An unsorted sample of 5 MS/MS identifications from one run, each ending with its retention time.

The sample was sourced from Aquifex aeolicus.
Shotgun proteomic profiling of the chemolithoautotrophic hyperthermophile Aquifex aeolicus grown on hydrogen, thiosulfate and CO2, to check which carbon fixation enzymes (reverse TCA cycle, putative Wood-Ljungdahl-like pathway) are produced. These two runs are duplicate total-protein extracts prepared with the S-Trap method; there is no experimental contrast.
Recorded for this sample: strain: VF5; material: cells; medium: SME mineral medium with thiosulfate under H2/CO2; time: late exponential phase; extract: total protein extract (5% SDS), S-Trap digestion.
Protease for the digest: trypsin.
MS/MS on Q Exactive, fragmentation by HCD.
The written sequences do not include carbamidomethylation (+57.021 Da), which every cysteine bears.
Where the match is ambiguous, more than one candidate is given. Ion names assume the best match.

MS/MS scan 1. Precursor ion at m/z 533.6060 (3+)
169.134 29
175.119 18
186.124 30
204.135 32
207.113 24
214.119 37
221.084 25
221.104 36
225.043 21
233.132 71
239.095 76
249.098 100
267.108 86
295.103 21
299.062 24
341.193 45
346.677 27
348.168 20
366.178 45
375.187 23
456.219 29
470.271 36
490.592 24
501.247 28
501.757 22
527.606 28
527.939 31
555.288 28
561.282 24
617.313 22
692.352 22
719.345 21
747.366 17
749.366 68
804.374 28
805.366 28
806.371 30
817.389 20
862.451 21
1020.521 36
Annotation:
204.135 y2
341.193 y3
456.219 y4
555.288 y5
692.352 y6
346.677 y6^2
749.366 y7
375.187 y7^2
862.451 y8
1020.521 y10
617.313 y12^2
490.592 y14^3
267.108 b2
366.178 b3
186.124 y2-H2O
501.757 y10-H2O^2
249.098 b2-H2O
348.168 b3-H2O
561.282 b5-H2O
719.345 b7-H2O
527.606 precursor-H2O^3
214.119 internal VN
527.939 precursor-H2O^3 13C
Call: EHVNVGTIGHVDHGK, 99%
RT: 34.3 min

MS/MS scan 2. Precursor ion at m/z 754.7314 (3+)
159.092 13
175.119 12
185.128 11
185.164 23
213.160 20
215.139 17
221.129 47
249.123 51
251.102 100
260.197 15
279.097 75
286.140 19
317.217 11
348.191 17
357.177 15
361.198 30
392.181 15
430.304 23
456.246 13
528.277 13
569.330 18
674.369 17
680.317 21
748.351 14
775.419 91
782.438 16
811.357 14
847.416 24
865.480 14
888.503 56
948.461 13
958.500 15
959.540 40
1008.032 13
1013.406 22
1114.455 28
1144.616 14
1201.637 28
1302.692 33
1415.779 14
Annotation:
260.197 y2
317.217 y3
430.304 y4
674.369 y6
775.419 y7
888.503 y8
959.540 y9
1144.616 y11
1201.637 y12
1302.692 y13
1415.779 y14
279.097 b2
392.181 b3
748.351 b7
847.416 b8
251.102 a2
185.128 internal IA
185.164 internal VL-CO
213.160 internal VL
215.139 internal LT
286.140 internal LGD
357.177 internal GDIA
Call: DYLGDIAVLTGGQAITEDLGIK, 99%
RT: 142.3 min

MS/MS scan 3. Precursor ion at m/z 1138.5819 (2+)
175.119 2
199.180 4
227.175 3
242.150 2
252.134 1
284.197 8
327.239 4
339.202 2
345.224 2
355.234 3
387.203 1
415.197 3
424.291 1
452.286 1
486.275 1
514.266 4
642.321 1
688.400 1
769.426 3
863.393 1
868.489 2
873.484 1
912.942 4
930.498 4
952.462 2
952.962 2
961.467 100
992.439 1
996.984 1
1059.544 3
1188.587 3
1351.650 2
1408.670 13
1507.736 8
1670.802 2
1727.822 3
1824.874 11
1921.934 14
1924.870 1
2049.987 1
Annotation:
175.119 y1
345.224 y3
688.400 y6
873.484 y8
930.498 y9
1059.544 y10
1188.587 y11
1351.650 y12
1408.670 y13
1507.736 y14
1670.802 y15
1727.822 y16
1824.874 y17
912.942 y17^2
1921.934 y18
961.467 y18^2
996.984 y19^2
2049.987 y20
227.175 b2
284.197 b3
355.234 b4
452.286 b5
769.426 b8
868.489 b9
952.462 y18-H2O^2
952.962 y18-NH3^2
199.180 a2
327.239 a4
424.291 a5
242.150 internal QL
252.134 internal PPG
339.202 internal IGAP
415.197 internal PPGY
514.266 internal PPGYV
Call: LIGAPPGYVGYEEGGQLTEAVR, 99%
RT: 126.6 min

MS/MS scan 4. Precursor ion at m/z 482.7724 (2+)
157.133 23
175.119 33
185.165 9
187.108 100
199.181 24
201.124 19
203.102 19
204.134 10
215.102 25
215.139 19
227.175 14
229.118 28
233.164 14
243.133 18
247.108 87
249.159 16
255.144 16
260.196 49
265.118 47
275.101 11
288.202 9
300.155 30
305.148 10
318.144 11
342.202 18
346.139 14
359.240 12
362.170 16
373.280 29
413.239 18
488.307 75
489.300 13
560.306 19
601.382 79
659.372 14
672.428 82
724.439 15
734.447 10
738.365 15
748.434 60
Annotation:
260.196 y2
373.280 y3
488.307 y4
672.428 y6
275.101 b2-H2O
346.139 b3-H2O
265.118 a2
300.155 internal ALD
342.202 internal LDL
413.239 internal ALDL
Call: EYALDLLK, 99%
RT: 110.2 min

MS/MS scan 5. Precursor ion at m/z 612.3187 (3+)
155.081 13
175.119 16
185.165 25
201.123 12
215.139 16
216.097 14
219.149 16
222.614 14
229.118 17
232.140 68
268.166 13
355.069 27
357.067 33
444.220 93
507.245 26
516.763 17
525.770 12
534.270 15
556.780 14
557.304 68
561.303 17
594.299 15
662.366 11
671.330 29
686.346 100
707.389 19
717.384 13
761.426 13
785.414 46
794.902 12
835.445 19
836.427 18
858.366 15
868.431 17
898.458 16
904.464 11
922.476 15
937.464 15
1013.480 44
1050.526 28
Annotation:
175.119 y1
232.140 y2
444.220 y4
222.614 y4^2
557.304 y5
686.346 y6
785.414 y7
594.299 b6
707.389 b7
835.445 b9
922.476 b10
1050.526 b11
525.770 b11^2
904.464 b10-H2O
516.763 b11-H2O^2
201.123 internal VE-CO
215.139 internal IT
216.097 internal SQ
229.118 internal VE
Call: GGITQHIGASQVELPDGR, 99%
RT: 84.3 min